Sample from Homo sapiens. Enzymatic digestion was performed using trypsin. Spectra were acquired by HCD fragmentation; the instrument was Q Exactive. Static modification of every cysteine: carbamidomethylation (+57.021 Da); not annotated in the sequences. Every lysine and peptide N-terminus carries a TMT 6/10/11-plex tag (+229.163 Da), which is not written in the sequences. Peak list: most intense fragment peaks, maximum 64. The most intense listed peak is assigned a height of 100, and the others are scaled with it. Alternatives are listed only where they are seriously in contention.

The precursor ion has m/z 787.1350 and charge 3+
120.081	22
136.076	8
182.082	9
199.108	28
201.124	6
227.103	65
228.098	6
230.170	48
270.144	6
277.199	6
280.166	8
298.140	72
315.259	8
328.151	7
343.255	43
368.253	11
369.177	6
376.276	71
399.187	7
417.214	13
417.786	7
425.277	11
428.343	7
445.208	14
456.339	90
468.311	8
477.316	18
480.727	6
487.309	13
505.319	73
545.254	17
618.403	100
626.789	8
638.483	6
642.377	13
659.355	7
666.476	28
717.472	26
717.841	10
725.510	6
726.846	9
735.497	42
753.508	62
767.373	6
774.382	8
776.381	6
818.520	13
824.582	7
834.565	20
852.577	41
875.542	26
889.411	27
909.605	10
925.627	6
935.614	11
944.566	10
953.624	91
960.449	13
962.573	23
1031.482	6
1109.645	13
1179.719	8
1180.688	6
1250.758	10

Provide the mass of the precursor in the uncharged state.
The calculation (m/z − 1.00728) × 3 returns 2358.383 Da.

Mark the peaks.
[(120.081, "F immonium"), (199.108, "internal TP"), (201.124, "internal LS"), (227.103, "internal PE"), (230.170, "intact tag"), (298.140, "internal PEA"), (315.259, "a1"), (328.151, "internal TPE"), (343.255, "b1"), (376.276, "y1"), (399.187, "internal TPEA"), (428.343, "a2"), (445.208, "internal PEAF"), (456.339, "b2"), (487.309, "y2-H2O"), (505.319, "y2"), (618.403, "y3"), (638.483, "a4"), (666.476, "b4"), (717.472, "y4"), (725.510, "a5"), (735.497, "b5-H2O"), (753.508, "b5"), (818.520, "y5"), (824.582, "a6"), (834.565, "b6-H2O"), (852.577, "b6"), (875.542, "y6"), (925.627, "a7"), (935.614, "b7-H2O"), (944.566, "y7-H2O"), (953.624, "b7"), (962.573, "y7"), (1109.645, "y8"), (1179.719, "b9"), (1180.688, "y9"), (1250.758, "b10")]

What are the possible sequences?
1. LLPLSVTPEAFSGTVIEK: 0.99

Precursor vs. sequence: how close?
The m/z should be 787.1345 in theory, so the error is +0.7 ppm.

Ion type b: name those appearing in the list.
b1, b2, b4, b5, b6, b7, b9 and b10.

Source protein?
Unconventional prefoldin RPB5 interactor 1 (URI1, O94763), residues 467 to 484.

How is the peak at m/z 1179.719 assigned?
Assignment for m/z 1179.719: b9, i.e. the first 9 residues (LLPLSVTPE), charge 1+.